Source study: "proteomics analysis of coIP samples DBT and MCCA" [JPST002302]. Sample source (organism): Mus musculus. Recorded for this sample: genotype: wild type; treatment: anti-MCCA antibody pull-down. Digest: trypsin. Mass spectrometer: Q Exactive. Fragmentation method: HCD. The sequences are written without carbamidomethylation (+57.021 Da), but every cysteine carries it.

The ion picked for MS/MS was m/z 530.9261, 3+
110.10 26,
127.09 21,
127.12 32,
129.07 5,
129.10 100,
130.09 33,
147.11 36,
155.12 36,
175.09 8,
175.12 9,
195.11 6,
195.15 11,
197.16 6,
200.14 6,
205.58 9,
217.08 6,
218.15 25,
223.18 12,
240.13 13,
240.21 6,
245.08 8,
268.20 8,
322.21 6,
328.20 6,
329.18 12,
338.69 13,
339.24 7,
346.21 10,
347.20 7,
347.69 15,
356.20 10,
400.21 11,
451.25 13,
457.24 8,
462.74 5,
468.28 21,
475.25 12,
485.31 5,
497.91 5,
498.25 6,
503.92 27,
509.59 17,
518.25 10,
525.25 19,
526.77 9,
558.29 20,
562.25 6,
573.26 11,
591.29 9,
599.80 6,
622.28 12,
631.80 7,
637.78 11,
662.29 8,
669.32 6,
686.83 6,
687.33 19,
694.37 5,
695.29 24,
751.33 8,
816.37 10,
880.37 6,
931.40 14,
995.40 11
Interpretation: (+26)-KLAEKDEEM(ox)EQAK [90%]
Mods: an acetaldehyde adduct on the N-terminus and oxidation on M9 | Neutral mass: 1589.756 Da | Order taken from the database: none
Peak annotations: 129.10 [y1-H2O] | 147.11 [y1] | 155.12 [b1] | 130.09 [y1-NH3] | 127.12 [a1] | 218.15 [y2] | 468.28 [b4] | 558.29 [y5-CH4SO] | 525.25 [p-NH3³⁺] | 687.33 [y6-CH4SO] | 509.59 [p-CH4SO³⁺] | 347.69 [b6-NH3²⁺] | 931.40 [y8-CH4SO] | 451.25 [b4-NH3] | 475.25 [y4] | 622.28 [y5] | 329.18 [y3-NH3] | 995.40 [y8] | 346.21 [y3] | 356.20 [b6²⁺] | 816.37 [y7-CH4SO] | 457.24 [y4-H2O] | 245.08 [internal DE] | 662.29 [y11²⁺] | 751.33 [y6] | 268.20 [b2] | 347.20 [b6-H2O²⁺] | 339.24 [b3] | 217.08 [internal DE-CO] | 562.25 [y9²⁺] | 880.37 [y7] | 328.20 [y3-H2O] | 322.21 [b3-NH3] | 240.21 [a2] | 200.14 [y2-H2O] | 694.37 [b6-NH3]